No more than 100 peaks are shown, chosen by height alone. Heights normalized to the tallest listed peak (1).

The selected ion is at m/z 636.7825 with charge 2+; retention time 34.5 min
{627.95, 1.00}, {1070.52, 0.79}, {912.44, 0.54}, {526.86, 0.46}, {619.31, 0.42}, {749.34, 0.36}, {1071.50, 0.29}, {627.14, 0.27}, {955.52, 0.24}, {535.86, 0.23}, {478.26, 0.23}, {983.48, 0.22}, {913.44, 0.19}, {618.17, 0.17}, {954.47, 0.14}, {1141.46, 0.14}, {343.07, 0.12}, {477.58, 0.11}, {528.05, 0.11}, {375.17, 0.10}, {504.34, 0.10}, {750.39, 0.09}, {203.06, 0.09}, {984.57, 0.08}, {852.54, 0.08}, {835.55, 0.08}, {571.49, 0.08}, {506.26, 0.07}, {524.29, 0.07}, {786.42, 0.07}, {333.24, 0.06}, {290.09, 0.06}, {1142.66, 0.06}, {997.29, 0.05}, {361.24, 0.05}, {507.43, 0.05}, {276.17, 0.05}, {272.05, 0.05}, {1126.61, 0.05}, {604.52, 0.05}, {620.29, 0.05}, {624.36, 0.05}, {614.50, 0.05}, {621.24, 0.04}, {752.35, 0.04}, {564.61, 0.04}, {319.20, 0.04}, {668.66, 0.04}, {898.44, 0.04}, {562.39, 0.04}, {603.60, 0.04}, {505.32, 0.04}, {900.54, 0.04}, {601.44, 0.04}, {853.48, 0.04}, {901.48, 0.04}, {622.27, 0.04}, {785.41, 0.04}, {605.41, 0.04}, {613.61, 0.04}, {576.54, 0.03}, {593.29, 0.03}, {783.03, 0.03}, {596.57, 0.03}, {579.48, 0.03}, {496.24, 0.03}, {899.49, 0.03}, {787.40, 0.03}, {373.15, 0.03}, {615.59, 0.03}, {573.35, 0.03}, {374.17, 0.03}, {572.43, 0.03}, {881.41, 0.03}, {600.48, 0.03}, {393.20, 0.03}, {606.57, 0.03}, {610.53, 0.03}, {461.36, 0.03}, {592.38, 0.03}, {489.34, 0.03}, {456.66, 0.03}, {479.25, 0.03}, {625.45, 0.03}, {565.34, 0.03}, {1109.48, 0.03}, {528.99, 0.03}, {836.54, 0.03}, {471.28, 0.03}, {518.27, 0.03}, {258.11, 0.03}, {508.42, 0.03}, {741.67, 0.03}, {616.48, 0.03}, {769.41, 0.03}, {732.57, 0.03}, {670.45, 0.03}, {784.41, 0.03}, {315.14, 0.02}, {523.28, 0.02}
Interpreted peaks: 276.17 y2, 504.34 y4, 749.34 y6, 912.44 y7, 983.48 y8, 1070.52 y9, 535.86 y9++, 1141.46 y10, 203.06 b2, 290.09 b3, 361.24 b4, 524.29 b5, 769.41 b7, 898.44 b8, 258.11 y2-H2O, 526.86 y9-H2O++, 272.05 b3-H2O, 343.07 b4-H2O, 506.26 b5-H2O, 752.35 b7-NH3, 881.41 b8-NH3, 1109.48 b10-NH3, 333.24 a4, 496.24 a5, 375.17 y3 or y6++, 627.95 parent-H2O++, 505.32 y4 13C, 750.39 y6 13C, 913.44 y7 13C, 984.57 y8 13C, 1071.50 y9 13C, 1142.66 y10 13C
Sequence: MASAYNMEVEK, probability 0.99
PTMs: none
Formula: C53H85N13O19S2
Theoretical neutral mass: 1271.5526 Da
Precursor error: -1.7 ppm
Explained intensity: 58%
Backbone bonds with an ion: 8 of 10
Species: Clostridioides difficile
Order taken from the database: N6-M7, E10-K11

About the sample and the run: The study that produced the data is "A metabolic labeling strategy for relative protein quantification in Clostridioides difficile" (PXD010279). Derived from Clostridioides difficile 630. Cytosolic protein from sonicated cells, 14N sample mixed 1:1 with 15N heavy standard, SDS-PAGE with 10 gel slices, in-gel trypsin digestion, iRT peptides; nanoLC C18 80 min gradient, LTQ Orbitrap Velos Pro, top-20 DDA. Sample conditions: strain: 630Δerm; material: cells; extract: cytosolic protein fraction; medium: brain heart infusion (BHI) complex medium; time: late exponential phase; internal standard: 15N-labelled cells grown on 15N-CDCM. Cleavage enzyme: trypsin. How were the spectra acquired? On LTQ Orbitrap Velos, using CID. Fragment tolerance: 0.5 m/z.